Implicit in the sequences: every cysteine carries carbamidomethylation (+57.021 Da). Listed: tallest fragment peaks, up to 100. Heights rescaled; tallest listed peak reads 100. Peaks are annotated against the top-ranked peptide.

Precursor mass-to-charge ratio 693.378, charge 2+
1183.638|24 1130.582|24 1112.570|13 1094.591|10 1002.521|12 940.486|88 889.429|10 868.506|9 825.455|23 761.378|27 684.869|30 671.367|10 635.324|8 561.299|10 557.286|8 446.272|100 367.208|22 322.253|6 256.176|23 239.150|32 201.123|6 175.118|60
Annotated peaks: 175.118 is y1 +R, 446.272 is y4 +ATV, 561.299 is y5 +D, 761.378 is y7 +AE, 889.429 is y8 +Q, 1002.521 is y9 +L, 1130.582 is y10 +Q, 256.176 is b2 +VR, 825.455 is b7, 940.486 is b8 +D, 1112.570 is b10 +AT, 557.286 is y10-NH3²⁺, 635.324 is y11-NH3²⁺, 239.150 is b2-NH3, 367.208 is b3-NH3, 684.869 is precursor-NH3²⁺, 201.123 is internal-TV
Candidates:
#1 VRQLQAEDATVR: 99%
Modifications: none
Chemical formula: C57H100N20O20
Backbone bonds with an ion: 8 of 11
Observed mass: 1384.741 Da
Residues whose order the peaks leave open: V1-R2, A6-E7, A9-T10

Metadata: Protease: trypsin. The instrument was Q Exactive HF.